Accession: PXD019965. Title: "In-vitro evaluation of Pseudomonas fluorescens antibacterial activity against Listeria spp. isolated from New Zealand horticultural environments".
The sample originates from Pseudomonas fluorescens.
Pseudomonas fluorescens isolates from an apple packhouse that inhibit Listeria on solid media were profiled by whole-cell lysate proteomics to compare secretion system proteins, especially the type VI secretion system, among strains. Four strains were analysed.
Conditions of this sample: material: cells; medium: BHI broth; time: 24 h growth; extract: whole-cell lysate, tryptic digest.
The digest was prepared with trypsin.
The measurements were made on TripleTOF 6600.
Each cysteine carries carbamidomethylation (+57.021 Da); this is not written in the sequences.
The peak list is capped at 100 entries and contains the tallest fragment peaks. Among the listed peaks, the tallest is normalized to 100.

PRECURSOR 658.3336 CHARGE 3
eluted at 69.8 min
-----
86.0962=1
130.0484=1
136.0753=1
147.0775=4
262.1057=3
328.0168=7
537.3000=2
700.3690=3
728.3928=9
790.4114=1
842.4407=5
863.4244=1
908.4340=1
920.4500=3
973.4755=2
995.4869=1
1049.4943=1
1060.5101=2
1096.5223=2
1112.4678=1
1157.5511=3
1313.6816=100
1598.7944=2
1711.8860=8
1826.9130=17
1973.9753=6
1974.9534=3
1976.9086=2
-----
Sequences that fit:
1. LAESRKELQDAVEELDQ 60%
Measured neutral mass: 1971.979 Da
Assigned peaks: 1826.9130 [b16], 1711.8860 [b15], 147.0775 [y1], 262.1057 [y2], 1598.7944 [b14], 86.0962 [Imm-L/I], 130.0484 [y1-NH3]
Likely co-fragmented peptide: MDAHQLTEEGYYGIYGK, 3+, precursor 658.97. Ions: 537.3000 [y5], 700.3690 [y6], 863.4244 [y7], 920.4500 [y8], 1049.4943 [y9], 1112.4678 [b10]